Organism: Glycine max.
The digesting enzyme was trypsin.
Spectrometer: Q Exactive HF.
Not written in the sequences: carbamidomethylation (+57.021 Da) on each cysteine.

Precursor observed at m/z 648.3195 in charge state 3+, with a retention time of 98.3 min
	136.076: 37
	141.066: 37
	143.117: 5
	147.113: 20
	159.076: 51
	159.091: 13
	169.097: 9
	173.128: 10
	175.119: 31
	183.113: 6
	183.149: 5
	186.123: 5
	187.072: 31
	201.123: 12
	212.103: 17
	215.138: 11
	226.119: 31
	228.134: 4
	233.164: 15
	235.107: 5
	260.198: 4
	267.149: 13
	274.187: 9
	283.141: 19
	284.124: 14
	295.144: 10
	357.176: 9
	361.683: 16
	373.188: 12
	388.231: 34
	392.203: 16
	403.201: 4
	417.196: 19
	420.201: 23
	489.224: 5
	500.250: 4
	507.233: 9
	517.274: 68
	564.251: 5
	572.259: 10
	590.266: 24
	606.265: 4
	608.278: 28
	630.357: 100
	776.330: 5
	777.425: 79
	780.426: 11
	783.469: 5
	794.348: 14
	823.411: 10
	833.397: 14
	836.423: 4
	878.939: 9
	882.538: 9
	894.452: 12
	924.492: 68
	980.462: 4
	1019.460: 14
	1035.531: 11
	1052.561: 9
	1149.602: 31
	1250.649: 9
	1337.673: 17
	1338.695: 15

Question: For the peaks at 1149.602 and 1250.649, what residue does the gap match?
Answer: The match is threonine (T): gap 101.047, residue mass 101.048.

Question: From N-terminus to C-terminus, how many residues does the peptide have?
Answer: A total of 17 residues.

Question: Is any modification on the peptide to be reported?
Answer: The answer is no.

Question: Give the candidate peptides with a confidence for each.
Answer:
- GEPNAHSTPQFFLENVR (99%)

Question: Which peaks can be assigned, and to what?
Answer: 159.08 a2, 175.12 y1, 187.07 b2, 212.10 int. PN, 226.12 int. PQ, 267.15 int. FF-CO, 274.19 y2, 283.14 int. PNA, 284.12 b3, 295.14 int. FF, 357.18 int. LEN, 373.19 int. PQF, 388.23 y3, 420.20 int. PNAH, 500.25 y4-NH3, 507.23 int. PNAHS, 517.27 y4, 606.27 b6, 608.28 int. PNAHST, 630.36 y5, 776.33 b8-H2O, 777.43 y6, 794.35 b8, 878.94 y15++, 924.49 y7, 1019.46 b10, 1035.53 y8-NH3, 1052.56 y8, 1149.60 y9, 1250.65 y10, 1337.67 y11

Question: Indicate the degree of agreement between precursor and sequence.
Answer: Compared with the calculated m/z (648.3184), the error amounts to +1.7 ppm.

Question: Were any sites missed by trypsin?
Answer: Zero.

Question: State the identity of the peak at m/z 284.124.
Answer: Identity of m/z 284.124: b3 - the first 3 residues (GEP), charge 1+.